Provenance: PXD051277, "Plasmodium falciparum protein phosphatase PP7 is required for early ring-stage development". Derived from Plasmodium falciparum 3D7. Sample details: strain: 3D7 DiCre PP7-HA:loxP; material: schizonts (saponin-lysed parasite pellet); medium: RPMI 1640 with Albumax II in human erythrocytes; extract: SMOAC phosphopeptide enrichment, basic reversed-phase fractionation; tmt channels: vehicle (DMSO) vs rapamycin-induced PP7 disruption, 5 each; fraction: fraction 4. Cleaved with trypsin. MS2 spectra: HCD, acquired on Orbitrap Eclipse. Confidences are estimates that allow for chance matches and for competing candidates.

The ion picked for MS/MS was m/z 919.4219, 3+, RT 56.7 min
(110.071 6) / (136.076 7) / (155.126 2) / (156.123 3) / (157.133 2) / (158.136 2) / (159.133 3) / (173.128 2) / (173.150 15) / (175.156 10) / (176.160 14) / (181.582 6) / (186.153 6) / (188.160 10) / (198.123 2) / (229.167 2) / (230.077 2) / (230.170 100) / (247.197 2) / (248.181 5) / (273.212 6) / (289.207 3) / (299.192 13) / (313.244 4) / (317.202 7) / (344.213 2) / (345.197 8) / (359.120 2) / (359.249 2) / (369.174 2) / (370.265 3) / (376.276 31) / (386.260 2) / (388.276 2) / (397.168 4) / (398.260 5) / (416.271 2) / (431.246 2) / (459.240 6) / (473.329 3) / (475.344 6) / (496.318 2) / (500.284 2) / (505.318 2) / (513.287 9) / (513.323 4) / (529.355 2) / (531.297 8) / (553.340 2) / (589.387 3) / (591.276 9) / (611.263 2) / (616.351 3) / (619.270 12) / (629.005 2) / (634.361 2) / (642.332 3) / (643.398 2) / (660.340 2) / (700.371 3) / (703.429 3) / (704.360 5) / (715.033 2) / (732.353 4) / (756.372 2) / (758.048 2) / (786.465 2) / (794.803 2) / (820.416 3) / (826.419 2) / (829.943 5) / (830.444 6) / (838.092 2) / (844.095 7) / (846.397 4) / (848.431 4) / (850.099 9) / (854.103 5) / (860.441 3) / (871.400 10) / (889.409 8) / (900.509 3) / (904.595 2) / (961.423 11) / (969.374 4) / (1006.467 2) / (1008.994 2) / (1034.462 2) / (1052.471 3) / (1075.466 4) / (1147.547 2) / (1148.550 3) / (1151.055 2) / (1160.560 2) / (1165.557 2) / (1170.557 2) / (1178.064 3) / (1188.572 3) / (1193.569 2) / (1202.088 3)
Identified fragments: 230.170 whole tag | 376.276 y1 | 619.270 b3 | 961.423 b6 | 591.276 a3 | 345.197 b1 | 317.202 a1 | 459.240 b2 | 704.360 a4 | 1075.466 b7 | 732.353 b4 | 846.397 b5 | 496.318 y5++ | 553.340 y6++ | 359.249 y1-NH3 | 904.595 y4 | 431.246 a2
Match: [+229.1629]-DNC[+57.0215]INDNIS[+79.9663]ES[+79.9663]NSGNK[+229.1629]K[+229.1629]
Reliability: 0.90
Other candidates: none in contention
Elemental formula: C97[13C]12H183N28[15N]3O45P2S | Calculated mass: 2755.2494 Da | Precursor mass error: -2.0 ppm | Share of listed intensity explained: 39% | Bonds covered: 11 of 16 | Protein match: Vacuolar protein sorting-associated protein 9, putative (PF3D7_0815800, Q8IAZ5) | Residues: 1288-1304 | Organism: Plasmodium falciparum | Observed mass: 2755.244 Da | Residues whose order the peaks leave open: I8-S11, G14-K16